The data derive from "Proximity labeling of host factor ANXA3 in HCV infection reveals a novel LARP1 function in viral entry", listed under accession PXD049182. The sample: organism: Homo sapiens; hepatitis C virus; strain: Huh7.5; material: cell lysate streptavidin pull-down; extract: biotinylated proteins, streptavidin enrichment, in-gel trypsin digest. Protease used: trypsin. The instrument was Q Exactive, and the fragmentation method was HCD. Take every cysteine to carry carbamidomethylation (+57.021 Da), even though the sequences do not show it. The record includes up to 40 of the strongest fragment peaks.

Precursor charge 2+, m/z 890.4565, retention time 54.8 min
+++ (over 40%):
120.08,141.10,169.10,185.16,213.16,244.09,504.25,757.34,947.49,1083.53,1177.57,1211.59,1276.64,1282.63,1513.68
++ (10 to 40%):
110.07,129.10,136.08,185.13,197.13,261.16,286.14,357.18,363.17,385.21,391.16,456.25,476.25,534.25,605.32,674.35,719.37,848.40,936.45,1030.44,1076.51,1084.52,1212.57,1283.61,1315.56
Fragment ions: 674.35 [y6]; 936.45 [y8 +M[Dioxidation]V]; 1083.53 [y9 +F]; 1211.59 [y10 +Q]; 1282.63 [y11 +A]; 213.16 [b2 +IV]; 385.21 [b4 +GD]; 185.16 [a2]; 286.14 [GDL internal]; 357.18 [GDLA internal]; 120.08 [imm F]
Best hit: IVGDLAQFM[Dioxidation]VQNGLSR
Posterior probability: 40%
Other contenders: something else (confidence 60%)